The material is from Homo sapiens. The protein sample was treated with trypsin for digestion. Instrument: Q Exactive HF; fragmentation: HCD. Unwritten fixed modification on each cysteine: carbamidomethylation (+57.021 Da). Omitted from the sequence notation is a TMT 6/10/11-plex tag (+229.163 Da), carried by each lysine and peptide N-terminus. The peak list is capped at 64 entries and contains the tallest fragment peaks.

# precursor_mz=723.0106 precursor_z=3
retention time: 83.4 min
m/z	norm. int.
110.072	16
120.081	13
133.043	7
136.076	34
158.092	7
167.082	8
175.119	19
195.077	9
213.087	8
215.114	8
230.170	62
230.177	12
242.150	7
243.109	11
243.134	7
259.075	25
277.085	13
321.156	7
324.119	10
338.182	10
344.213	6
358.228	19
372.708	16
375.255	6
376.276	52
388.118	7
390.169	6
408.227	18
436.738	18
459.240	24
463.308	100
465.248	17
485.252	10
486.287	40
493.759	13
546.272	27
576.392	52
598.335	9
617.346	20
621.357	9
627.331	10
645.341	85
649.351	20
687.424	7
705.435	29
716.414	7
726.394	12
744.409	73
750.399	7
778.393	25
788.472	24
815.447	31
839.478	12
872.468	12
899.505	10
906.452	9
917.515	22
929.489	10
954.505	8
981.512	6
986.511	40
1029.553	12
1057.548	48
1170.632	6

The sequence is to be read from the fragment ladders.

The precursor's neutral mass is 2166.010 Da, given m/z 723.0106 and charge 3+.

y series from the C-terminal end, starting value H2O + H+ (19.018):
y1 175.119: +156.101 = R
y2 338.182: +163.063 = Y
y3 485.252: +147.070 = F
y4 598.335: +113.083 = L/I
y5 726.394: +128.059 = Q
y6 839.478: +113.084 = L/I
y7 954.505: +115.027 = D
From the final y ion to the full peptide (MH+): 1212.51 = a gap of unknown composition

b series from the N-terminal end, starting value H+ (1.007):
b1 358.228: +357.221 = Q with the terminal +229.16
b2 486.287: +128.059 = Q
b3 649.351: +163.064 = Y
b4 778.393: +129.042 = E
b5 906.452: +128.059 = Q

b 906.452 plus y 954.505 differs from the neutral mass plus two protons by 307.07 = tentatively C(+57.02) + M(+15.99), order unknown

Partial sequence: QQYEQ<307.07>DLQLFYR. I and L are not distinguished.

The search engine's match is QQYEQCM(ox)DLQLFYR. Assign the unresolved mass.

307.07 Da is C(cam)M(ox), whose residues add up to 307.066.
Peptide mass: 2166.008 Da (calculated).

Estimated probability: 99%
Identified fragments: 175.119 (y1) | 338.182 (y2) | 485.252 (y3) | 598.335 (y4) | 726.394 (y5) | 839.478 (y6) | 954.505 (y7) | 358.228 (b1) | 486.287 (b2) | 649.351 (b3) | 778.393 (b4) | 906.452 (b5) | 158.092 (y1-NH3) | 321.156 (y2-NH3) | 621.357 (a3) | 750.399 (a4) | 120.081 (imm(F)) | 133.043 (imm(C(cam))) | 136.076 (imm(Y)) | 230.170 (whole tag)